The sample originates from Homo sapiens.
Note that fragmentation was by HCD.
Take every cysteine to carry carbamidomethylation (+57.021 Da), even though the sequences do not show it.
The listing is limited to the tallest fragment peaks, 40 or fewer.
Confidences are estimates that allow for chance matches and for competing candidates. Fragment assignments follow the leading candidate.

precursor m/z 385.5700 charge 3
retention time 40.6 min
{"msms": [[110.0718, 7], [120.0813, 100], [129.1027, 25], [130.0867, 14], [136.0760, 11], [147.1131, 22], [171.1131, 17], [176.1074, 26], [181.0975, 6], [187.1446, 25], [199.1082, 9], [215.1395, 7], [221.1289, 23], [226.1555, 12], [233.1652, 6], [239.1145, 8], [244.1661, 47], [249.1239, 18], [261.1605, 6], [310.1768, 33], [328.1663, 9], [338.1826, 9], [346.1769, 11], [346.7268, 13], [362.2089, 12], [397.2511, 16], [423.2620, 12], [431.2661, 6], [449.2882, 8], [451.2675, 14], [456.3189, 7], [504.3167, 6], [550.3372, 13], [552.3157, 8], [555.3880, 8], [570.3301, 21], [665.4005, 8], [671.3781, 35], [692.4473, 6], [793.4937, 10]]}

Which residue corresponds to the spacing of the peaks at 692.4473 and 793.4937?
Spacing 101.0464 -> threonine (T), residue mass 101.0477.

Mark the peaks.
- y1 +K, 147.1131
- y2 +P, 244.1661
- y4 +IV, 456.3189
- y5 +V, 555.3880
- y6 +H, 692.4473
- y6^2, 346.7268
- y7 +T, 793.4937
- y7^2, 397.2511
- y9^2 +TI, 504.3167
- b2 +FT, 249.1239
- b3 +I, 362.2089
- y1-H2O, 129.1027
- y1-NH3, 130.0867
- y2-H2O, 226.1555
- a2, 221.1289
- int(TI-CO), 187.1446
- int(TI), 215.1395
- int(TH), 239.1145
- int(THV), 338.1826
- int(HVIV), 449.2882
- int(ITHV), 451.2675
- Imm-H, 110.0718
- Imm-F, 120.0813

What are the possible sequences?
FTITHVIVPK (confidence 0.99)

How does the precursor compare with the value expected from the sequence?
The deviation from the calculated m/z of 385.5693 is +1.9 ppm.

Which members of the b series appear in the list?
b2 and b3.